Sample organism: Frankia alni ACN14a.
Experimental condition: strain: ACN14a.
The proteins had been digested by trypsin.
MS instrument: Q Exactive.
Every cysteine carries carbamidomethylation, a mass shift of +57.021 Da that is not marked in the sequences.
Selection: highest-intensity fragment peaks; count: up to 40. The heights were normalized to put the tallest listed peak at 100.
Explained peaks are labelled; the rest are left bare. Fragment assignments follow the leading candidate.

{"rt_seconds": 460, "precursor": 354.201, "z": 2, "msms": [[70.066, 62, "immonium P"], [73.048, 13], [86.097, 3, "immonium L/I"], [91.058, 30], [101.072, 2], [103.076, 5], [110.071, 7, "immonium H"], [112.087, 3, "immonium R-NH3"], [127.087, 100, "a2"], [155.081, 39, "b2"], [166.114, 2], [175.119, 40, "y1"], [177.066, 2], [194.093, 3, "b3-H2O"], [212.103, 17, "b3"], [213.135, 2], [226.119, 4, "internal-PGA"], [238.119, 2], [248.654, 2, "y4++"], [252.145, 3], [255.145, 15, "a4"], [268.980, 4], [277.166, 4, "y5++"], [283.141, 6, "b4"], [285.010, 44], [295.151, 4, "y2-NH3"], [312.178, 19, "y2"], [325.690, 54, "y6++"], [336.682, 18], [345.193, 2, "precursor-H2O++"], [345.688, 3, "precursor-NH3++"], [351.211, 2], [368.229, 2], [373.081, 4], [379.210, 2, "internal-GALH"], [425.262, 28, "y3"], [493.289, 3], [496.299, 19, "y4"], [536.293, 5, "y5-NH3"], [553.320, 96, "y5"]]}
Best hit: GPGALHR 99%
Modifications: none
Backbone bonds with an ion: 6 of 6
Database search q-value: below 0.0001
Source protein: Stress-inducible protein putative adenine nucleotide-binding domain (FRAAL4243, Q0RHY8)
Protein positions: 108-114
Neutral mass: 706.387 Da